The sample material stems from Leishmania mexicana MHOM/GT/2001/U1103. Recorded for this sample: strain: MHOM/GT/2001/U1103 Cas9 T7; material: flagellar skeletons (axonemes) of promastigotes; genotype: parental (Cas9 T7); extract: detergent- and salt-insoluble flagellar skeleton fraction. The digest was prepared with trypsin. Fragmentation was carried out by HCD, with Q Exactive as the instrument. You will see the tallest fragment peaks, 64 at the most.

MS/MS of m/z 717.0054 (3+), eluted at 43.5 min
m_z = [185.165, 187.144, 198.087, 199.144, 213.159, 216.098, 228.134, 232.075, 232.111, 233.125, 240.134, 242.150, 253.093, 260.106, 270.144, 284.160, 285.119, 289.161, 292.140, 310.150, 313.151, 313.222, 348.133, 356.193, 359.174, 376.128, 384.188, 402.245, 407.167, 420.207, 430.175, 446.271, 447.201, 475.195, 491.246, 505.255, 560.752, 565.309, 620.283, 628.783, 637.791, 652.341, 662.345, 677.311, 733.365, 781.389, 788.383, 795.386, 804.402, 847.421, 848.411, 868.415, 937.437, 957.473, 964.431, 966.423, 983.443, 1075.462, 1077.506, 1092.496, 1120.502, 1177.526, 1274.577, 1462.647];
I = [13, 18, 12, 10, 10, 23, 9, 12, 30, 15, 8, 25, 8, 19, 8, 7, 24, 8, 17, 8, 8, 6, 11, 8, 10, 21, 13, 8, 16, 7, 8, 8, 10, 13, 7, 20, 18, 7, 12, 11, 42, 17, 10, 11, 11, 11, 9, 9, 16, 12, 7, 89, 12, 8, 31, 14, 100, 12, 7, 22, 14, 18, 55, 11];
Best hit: SGAC[Carbamidomethyl]VVLSTPGHN[Deamidated]SESYLGGR
Match probability: 99%
Not ruled out: nothing close
Modifications: carbamidomethylation on C4 and deamidation on N13 | Calculated mass: 2147.9906 Da | Cleavages seen: 14 of 20 | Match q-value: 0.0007 | Order taken from the database: S1-A3, V6-L7, S8-T9, G19-R21
Assignments: int. VL-28 (185.165); b3-18 (198.087); int. VV (199.144); int. VL (213.159); b3 (216.098); int. LGG (228.134); int. AC[Carbamidomethyl] (232.075); int. C[Carbamidomethyl]V-28 (232.111); int. HN[Deamidated] (253.093); int. C[Carbamidomethyl]V (260.106); y3 (289.161); int. PGH (292.140); a4 (348.133); int. C[Carbamidomethyl]VV (359.174); b4 (376.128); y4 (402.245); int. PGHN[Deamidated] (407.167); a5 (447.201); b5 (475.195); y10(2+) (560.752); y5 (565.309); y12-18(2+) (628.783); y12(2+) (637.791); y6 (652.341); y7 (781.389); y8 (868.415); y9-17 (966.423); y9 (983.443); y10 (1120.502); y11 (1177.526); y12 (1274.577); y14 (1462.647)